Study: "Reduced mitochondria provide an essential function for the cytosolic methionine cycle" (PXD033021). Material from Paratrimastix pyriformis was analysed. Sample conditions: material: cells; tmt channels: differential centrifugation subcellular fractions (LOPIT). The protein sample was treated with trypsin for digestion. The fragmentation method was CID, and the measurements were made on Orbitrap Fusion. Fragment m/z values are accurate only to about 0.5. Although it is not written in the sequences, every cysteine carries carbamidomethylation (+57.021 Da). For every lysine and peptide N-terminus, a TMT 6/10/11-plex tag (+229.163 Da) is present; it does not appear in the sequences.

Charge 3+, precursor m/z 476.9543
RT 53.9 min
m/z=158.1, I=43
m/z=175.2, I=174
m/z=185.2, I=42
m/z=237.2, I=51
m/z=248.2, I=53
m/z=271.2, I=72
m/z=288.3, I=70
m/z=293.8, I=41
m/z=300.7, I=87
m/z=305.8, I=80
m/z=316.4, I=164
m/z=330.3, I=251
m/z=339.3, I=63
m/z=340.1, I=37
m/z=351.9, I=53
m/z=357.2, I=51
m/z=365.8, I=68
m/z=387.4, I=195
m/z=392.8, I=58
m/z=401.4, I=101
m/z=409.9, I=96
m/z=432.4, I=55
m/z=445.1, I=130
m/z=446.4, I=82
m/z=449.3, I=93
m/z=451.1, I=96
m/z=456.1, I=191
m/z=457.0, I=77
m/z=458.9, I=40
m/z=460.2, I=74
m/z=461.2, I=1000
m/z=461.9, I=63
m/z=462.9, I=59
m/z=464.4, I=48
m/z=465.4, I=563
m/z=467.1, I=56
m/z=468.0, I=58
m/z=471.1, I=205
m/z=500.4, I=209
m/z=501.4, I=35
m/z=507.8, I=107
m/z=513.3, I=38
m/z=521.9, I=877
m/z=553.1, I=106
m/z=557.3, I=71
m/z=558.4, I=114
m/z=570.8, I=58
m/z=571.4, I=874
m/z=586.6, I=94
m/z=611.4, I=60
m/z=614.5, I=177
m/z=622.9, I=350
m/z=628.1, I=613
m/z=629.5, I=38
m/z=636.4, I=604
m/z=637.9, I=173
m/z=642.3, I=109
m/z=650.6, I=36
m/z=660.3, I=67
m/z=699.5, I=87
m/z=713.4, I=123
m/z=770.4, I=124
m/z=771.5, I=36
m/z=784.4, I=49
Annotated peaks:
175.2 → y_1+ +R
288.3 → y_2+ +L
387.4 → y_3+ +V
500.4 → y_4+ +I
699.5 → y_6+ +AQ
770.4 → y_7+ +A
330.3 → b_4++
401.4 → b_6++ +AA
465.4 → b_7++ +Q
521.9 → b_8++ +I
571.4 → b_9++ +V
628.1 → b_10++ +L
158.1 → y_1-NH3+
271.2 → y_2-NH3+
642.3 → b_4-NH3+
471.1 → p-H2O+++
501.4 → y_4+ iso1
771.5 → y_7+ iso1
First choice: SRGEAAQIVLR
Estimated probability: 99%
PTMs: only the fixed ones | Calculated mass: 1427.8412 Da | Mass error: -0.1 ppm | Bond coverage: 7 of 10 | Neutral mass: 1427.841 Da | Order taken from the database: S1-E4